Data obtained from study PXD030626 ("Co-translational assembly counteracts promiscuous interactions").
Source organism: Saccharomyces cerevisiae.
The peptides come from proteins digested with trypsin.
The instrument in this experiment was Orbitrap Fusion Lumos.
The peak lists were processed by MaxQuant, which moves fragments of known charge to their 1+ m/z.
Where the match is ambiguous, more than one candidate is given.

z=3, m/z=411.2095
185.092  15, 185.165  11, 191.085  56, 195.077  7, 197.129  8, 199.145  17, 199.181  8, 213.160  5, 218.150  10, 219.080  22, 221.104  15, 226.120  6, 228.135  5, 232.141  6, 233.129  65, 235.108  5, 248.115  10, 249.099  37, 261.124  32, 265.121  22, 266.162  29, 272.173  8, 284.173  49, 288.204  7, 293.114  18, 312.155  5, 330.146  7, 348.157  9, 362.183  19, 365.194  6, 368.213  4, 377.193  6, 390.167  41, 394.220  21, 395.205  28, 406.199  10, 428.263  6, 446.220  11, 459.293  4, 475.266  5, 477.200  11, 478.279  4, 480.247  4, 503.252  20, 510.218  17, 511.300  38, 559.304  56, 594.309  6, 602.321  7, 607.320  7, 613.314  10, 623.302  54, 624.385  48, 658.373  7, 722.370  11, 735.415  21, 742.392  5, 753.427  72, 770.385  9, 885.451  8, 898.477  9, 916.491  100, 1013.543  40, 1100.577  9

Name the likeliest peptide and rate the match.
MSPYELVQHK [very strong, 99%]

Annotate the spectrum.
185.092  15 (internal SP), 185.165  11 (internal LV-28), 191.085  56 (a2), 195.077  7 (?), 197.129  8 (?), 199.145  17 (?), 199.181  8 (?), 213.160  5 (internal LV), 218.150  10 (?), 219.080  22 (b2), 221.104  15 (?), 226.120  6 (?), 228.135  5 (internal VQ), 232.141  6 (?), 233.129  65 (internal PY-28), 235.108  5 (?), 248.115  10 (?), 249.099  37 (?), 261.124  32 (internal PY), 265.121  22 (internal YE-28), 266.162  29 (y2-18), 272.173  8 (?), 284.173  49 (y2), 288.204  7 (?), 293.114  18 (internal YE), 312.155  5 (?), 330.146  7 (internal SPY-18), 348.157  9 (internal SPY), 362.183  19 (?), 365.194  6 (internal VQH), 368.213  4 (y6-18^2+), 377.193  6 (?), 390.167  41 (internal PYE), 394.220  21 (y3-18), 395.205  28 (y3-17), 406.199  10 (internal YEL), 428.263  6 (?), 446.220  11 (?), 459.293  4 (?), 475.266  5 (?), 477.200  11 (internal SPYE), 478.279  4 (internal LVQH), 480.247  4 (?), 503.252  20 (internal PYEL), 510.218  17 (?), 511.300  38 (y4), 559.304  56 (?), 594.309  6 (?), 602.321  7 (internal PYELV), 607.320  7 (?), 613.314  10 (?), 623.302  54 (?), 624.385  48 (y5), 658.373  7 (?), 722.370  11 (?), 735.415  21 (y6-18), 742.392  5 (?), 753.427  72 (y6), 770.385  9 (?), 885.451  8 (?), 898.477  9 (y7-18), 916.491  100 (y7), 1013.543  40 (y8), 1100.577  9 (y9)

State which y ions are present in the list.
y2, y4, y5, y6, y7, y8 and y9.